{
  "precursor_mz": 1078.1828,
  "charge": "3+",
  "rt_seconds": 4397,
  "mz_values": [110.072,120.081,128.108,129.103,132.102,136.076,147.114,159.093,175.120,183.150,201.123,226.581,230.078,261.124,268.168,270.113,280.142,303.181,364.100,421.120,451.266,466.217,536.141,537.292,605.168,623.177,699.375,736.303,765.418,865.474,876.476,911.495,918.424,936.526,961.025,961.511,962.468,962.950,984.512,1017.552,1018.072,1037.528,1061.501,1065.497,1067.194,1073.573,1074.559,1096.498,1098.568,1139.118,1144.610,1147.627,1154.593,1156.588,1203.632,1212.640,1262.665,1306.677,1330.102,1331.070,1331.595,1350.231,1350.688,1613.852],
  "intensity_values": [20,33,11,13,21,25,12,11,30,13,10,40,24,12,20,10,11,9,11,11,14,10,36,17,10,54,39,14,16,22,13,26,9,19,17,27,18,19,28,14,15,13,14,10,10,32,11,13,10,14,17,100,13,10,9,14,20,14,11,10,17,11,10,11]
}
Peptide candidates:
  C[Pyro-carbamidomethyl]YGGDSSTEPYIVAHNQLLAHATVVDLYR [40%]
  something unlisted [60%]
Neutral mass: 3231.527 Da
Fragment matches:
175.120  y1
451.266  y3
865.474  y7
936.526  y8
1073.573  y9
537.292  y9++
1144.610  y10
364.100  b3
421.120  b4
536.141  b5
623.177  b6
605.168  b6-H2O
230.078  internal GGD
280.142  internal AHA
110.072  imm(H)
136.076  imm(Y)

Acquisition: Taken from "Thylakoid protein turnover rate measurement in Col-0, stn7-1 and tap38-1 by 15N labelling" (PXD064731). Material from Arabidopsis thaliana was analysed. Recorded for this sample: strain: Col-0; genotype: wild type; treatment: 15N metabolic labelling. Digestion protease: trypsin. Fragmentation: HCD; instrument: Orbitrap Exploris 240.